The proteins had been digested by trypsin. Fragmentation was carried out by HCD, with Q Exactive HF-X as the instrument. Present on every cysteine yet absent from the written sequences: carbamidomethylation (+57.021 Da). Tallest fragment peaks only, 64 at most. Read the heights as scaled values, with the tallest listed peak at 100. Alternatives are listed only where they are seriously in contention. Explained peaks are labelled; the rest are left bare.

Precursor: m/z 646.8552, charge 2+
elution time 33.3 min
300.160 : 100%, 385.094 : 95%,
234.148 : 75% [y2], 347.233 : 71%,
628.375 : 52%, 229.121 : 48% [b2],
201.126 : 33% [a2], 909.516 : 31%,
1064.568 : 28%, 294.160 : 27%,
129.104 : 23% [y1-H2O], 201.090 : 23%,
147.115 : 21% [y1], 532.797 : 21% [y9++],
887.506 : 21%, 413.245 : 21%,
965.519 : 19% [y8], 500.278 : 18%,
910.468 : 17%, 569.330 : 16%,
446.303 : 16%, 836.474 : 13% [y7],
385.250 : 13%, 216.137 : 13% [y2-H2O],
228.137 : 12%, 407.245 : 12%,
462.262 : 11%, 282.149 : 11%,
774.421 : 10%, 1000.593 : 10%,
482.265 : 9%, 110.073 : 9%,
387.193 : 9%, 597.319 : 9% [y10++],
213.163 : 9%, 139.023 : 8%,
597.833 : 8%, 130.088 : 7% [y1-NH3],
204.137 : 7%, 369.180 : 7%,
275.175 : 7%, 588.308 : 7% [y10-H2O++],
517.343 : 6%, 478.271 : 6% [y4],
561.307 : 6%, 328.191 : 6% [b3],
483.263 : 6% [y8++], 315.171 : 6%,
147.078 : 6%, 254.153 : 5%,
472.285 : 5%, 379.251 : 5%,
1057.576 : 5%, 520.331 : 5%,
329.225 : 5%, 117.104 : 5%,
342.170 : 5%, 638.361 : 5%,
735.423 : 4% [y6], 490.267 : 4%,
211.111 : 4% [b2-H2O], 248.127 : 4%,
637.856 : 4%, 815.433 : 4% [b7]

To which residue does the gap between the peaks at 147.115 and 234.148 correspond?
The spacing of 87.033 matches serine (S), whose residue mass is 87.032.

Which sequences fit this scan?
#1 VEVETTRPFSK (confidence 99%)
Probable second peptide in the scan: VGHIINVASQAGK (2+), giving y2 204.137, y3 275.175, b3 294.160, b4 407.245, y5 490.267, b5 520.331, y6 561.307, y8 774.421, y9 887.506, y10 1000.593